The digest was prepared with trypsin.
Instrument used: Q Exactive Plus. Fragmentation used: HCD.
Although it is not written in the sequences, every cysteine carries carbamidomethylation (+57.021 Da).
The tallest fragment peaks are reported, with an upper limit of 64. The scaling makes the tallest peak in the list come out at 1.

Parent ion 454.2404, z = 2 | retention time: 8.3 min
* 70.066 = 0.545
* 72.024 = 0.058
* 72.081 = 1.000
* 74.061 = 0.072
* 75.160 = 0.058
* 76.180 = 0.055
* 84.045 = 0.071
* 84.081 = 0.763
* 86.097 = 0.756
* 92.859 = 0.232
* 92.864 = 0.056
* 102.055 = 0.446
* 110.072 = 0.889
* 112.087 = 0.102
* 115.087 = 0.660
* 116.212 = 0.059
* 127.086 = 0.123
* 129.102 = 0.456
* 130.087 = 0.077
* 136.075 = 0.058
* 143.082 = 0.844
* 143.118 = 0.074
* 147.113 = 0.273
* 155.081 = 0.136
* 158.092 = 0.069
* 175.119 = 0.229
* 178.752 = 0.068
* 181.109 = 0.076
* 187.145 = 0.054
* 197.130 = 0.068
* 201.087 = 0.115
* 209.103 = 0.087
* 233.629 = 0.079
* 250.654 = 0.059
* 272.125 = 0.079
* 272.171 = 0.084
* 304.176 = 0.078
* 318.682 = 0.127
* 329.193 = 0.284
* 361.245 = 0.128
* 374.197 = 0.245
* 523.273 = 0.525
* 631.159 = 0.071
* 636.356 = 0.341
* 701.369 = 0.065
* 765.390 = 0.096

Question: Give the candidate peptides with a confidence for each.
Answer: AAELGHGPR (near certain, 99%)

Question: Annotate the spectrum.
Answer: 175.119 = y1 | 272.171 = y2 | 329.193 = y3 | 233.629 = y4^2 | 523.273 = y5 | 636.356 = y6 | 318.682 = y6^2 | 143.082 = b2 | 272.125 = b3 | 158.092 = y1-NH3 | 374.197 = y7-H2O^2 | 115.087 = a2 | 127.086 = internal GP-CO | 155.081 = internal GP | 201.087 = internal AE | 70.066 = imm. P | 84.045 = imm. E-H2O | 86.097 = imm. L/I | 102.055 = imm. E | 110.072 = imm. H | 112.087 = imm. R-NH3

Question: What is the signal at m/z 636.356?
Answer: For m/z 636.356, the assignment is y6: the last 6 residues (LGHGPR), charge 1+.